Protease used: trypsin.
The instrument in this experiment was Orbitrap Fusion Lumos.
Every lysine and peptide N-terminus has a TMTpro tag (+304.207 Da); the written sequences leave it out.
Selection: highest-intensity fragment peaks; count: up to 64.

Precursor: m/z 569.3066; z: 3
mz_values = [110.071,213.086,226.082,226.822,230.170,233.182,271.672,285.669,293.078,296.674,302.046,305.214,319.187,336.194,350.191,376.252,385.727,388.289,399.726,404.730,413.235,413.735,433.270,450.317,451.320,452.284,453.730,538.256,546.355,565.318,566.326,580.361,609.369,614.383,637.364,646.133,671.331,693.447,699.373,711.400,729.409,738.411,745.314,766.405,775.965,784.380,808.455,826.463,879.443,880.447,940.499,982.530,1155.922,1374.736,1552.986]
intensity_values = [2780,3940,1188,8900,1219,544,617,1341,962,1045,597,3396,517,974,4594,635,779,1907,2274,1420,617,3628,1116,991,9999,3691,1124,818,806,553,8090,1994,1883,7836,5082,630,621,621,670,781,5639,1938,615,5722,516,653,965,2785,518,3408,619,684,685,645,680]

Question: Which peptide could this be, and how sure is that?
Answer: FNAENPDYK
Confidence: firm

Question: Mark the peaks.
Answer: [(213.09, "PD internal"), (305.21, "whole tag"), (404.73, "y4-H2O++"), (413.74, "y4++"), (451.32, "y1+"), (452.28, "b1+"), (566.33, "b2+"), (609.37, "a3+"), (614.38, "y2+"), (637.36, "b3+"), (711.40, "y3-H2O+"), (729.41, "y3+"), (738.41, "a4+"), (766.41, "b4+"), (808.46, "y4-H2O+"), (826.46, "y4+"), (880.45, "b5+"), (940.50, "y5+")]

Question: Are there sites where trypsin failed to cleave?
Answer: Zero missed sites.

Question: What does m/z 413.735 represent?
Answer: The ion at m/z 413.735 is y4++, corresponding to the last 4 residues (PDYK), charge 2+.